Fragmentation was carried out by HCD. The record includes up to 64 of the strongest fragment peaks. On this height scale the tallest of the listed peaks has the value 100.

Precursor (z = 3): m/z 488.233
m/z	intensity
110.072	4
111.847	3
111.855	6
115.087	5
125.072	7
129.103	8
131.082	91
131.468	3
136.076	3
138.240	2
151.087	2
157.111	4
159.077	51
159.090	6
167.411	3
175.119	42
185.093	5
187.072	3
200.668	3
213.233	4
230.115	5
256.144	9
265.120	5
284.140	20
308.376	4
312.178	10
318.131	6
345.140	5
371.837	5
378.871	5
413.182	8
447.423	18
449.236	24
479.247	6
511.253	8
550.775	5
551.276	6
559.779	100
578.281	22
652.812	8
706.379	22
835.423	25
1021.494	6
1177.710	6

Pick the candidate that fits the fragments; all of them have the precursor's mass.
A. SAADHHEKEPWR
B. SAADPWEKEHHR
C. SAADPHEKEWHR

B, sequence SAADPWEKEHHR.

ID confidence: very strong, 99%
Annotation:
110.07,H immonium
131.08,a2
159.08,b2
159.09,W immonium
175.12,y1
187.07,internal AD
230.12,b3
256.14,internal PW-CO
284.14,internal PW
312.18,y2
345.14,b4
413.18,internal PWE
449.24,y3
511.25,y7++
550.78,y8-H2O++
551.28,y8-H2O++ M+1
559.78,y8++
578.28,y4
652.81,y10++
706.38,y5
835.42,y6
1021.49,y7